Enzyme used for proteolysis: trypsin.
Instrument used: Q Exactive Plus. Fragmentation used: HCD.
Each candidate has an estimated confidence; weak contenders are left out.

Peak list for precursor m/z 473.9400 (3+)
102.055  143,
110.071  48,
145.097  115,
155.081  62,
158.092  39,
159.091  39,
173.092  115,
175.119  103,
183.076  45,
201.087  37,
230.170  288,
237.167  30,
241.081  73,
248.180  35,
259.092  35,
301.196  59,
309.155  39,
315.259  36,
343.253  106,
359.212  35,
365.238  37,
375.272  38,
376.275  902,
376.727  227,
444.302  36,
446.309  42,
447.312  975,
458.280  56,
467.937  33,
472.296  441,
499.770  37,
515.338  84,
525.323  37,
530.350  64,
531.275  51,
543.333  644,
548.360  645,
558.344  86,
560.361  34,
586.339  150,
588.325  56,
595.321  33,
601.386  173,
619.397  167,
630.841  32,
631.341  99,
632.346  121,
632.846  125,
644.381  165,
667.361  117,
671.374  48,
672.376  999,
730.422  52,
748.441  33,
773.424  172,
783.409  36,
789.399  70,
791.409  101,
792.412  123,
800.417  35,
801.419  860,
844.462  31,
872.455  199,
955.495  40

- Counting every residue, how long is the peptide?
  It has 9 residues.

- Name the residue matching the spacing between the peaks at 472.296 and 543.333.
  Observed difference: 71.037. Matching residue: alanine (A). Residue mass: 71.037.

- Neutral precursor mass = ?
  1418.798 Da; that is (m/z − 1.00728) times 3.

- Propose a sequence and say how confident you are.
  {"[TMT6plex]-LEAEEATAK[TMT6plex]": 0.99}

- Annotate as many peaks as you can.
  - 376.275: y_1
- 447.312: y_2
- 548.360: y_3
- 619.397: y_4
- 748.441: y_5
- 343.253: b_1
- 472.296: b_2
- 543.333: b_3
- 672.376: b_4
- 801.419: b_5
- 872.455: b_6
- 530.350: y_3-H2O
- 601.386: y_4-H2O
- 301.196: y_4-H2O²⁺
- 730.422: y_5-H2O
- 525.323: b_3-H2O
- 783.409: b_5-H2O
- 955.495: b_7-H2O
- 315.259: a_1
- 444.302: a_2
- 515.338: a_3
- 644.381: a_4
- 773.424: a_5
- 844.462: a_6
- 467.937: precursor-H2O³⁺
- 145.097: int(AT-CO)
- 155.081: int(AT-H2O)
- 173.092: int(AT)
- 183.076: int(EA-H2O)
- 201.087: int(EA)
- 241.081: int(EE-H2O)
- 259.092: int(EE)
- 102.055: Imm-E
- 230.170: tag ion

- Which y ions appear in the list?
  y1, y2, y3, y4 and y5.

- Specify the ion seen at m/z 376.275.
  Peak at m/z 376.275, assigned y_1: the last residue (K), charge 1+.